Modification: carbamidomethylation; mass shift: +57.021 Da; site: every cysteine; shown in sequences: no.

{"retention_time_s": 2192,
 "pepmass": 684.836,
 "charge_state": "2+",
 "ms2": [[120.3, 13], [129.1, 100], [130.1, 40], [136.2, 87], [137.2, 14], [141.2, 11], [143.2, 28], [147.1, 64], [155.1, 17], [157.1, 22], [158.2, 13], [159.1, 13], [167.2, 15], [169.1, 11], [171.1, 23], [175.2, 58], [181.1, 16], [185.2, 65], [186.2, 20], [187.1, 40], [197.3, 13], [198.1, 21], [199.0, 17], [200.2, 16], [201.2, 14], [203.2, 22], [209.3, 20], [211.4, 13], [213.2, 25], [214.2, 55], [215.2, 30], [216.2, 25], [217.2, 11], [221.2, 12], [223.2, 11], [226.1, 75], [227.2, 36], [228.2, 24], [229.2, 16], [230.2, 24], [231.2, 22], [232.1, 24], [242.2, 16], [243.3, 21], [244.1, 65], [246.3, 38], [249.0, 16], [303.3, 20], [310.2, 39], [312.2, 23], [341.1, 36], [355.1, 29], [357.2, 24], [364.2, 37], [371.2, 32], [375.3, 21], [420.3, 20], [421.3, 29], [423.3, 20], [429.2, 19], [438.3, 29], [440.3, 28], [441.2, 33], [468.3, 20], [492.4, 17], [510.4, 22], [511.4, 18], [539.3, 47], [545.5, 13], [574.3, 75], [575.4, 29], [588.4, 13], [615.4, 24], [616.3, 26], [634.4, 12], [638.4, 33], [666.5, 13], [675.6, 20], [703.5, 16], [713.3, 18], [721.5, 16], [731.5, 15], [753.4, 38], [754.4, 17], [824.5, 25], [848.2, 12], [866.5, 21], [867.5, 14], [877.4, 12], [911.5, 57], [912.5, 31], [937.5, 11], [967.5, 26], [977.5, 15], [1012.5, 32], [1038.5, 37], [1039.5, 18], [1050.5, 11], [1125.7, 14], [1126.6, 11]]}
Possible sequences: unknown
Neutral mass: 1367.657 Da

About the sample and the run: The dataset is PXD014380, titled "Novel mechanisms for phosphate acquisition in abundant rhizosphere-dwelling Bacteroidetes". The sample was taken from Flavobacterium sp. 316. The sample: strain: DSM2064 (UW101); treatment: phosphate replete; dose: 1.4 mM KH2PO4; medium: Minimal A medium with glucose. Proteolysis was carried out with trypsin. Mass spectrometer used: Orbitrap Fusion ETD. The fragment scans are low resolution (about ±0.5 m/z).